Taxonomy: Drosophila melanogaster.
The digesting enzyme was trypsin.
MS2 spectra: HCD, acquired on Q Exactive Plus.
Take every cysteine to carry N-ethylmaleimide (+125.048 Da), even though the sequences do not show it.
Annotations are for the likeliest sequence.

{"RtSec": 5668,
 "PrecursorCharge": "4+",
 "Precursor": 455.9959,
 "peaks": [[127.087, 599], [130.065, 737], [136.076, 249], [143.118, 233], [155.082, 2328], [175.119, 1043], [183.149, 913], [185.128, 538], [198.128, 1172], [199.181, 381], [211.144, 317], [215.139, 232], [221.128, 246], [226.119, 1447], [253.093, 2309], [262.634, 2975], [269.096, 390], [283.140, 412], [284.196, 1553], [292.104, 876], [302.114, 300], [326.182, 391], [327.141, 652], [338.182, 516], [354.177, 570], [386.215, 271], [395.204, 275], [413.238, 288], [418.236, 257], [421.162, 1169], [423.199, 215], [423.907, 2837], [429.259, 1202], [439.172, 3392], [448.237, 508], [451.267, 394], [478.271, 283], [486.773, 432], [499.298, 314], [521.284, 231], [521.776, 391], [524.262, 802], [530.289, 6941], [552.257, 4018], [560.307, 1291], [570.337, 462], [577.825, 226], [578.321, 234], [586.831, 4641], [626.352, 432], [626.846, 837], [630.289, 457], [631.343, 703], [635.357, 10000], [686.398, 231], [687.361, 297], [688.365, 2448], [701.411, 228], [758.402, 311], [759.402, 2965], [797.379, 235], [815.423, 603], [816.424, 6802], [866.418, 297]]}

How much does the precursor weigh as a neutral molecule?
Multiplying (m/z − 1.00728) by 4 gives a neutral mass of 1819.954 Da.

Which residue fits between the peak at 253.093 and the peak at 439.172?
Difference 186.079, in line with tryptophan (W) (residue mass 186.079).

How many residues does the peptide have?
A total of 14 residues.

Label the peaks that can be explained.
175.119 is y1 +R, 338.182 is y2 +Y, 451.267 is y3 +I, 701.411 is y5 +LH, 429.259 is y6²⁺ +R, 486.773 is y7²⁺ +D, 530.289 is y8²⁺ +S, 586.831 is y9²⁺ +L, 635.357 is y10²⁺ +P, 423.907 is y10³⁺, 253.093 is b2 +HD, 439.172 is b3 +W, 552.257 is b4 +I, 521.284 is y8-H2O²⁺, 521.776 is y8-NH3²⁺, 577.825 is y9-H2O²⁺, 578.321 is y9-NH3²⁺, 626.352 is y10-H2O²⁺, 626.846 is y10-NH3²⁺, 421.162 is b3-H2O, 524.262 is a4, 183.149 is int IP-CO, 211.144 is int IP, 302.114 is int DW, 136.076 is immonium Y

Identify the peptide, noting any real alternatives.
HDWIPLSDRLHIYR
Confidence: 0.99
Alternatives: none in contention

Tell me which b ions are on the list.
b2, b3 and b4.

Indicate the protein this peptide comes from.
Sorting nexin (SH3PX1, Q9NCC3), residues 456 to 469.

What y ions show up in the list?
y1, y2, y3, y5, y6, y7, y8, y9 and y10.